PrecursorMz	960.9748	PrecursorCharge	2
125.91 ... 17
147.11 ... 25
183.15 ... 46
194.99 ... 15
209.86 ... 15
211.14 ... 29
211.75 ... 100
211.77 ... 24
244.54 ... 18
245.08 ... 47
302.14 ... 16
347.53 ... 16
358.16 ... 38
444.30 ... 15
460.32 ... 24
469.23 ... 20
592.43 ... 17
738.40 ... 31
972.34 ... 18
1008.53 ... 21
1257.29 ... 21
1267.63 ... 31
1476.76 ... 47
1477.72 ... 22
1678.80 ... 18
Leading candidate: EDLSPLEEAQAYDSLLK, highly likely
Elemental formula: C84H133N19O32; Calculated mass: 1919.9364 Da; Precursor mass error: -0.7 ppm; Share of listed intensity explained: 37%; Backbone bonds with an ion: 7 of 16; Protein's organism: Bacillus subtilis; Measured neutral mass: 1919.935 Da
Ion assignments:
y1 147.11
b2 245.08
b3 358.16
y4 460.32
int(PLEE) 469.23
y6 738.40
y9 1008.53
y13 1476.76

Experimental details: Biological source: Bacillus subtilis subsp. subtilis str. 168. The sample: strain: 168. Proteolytic enzyme: trypsin. Measurements were performed with Q Exactive as the instrument.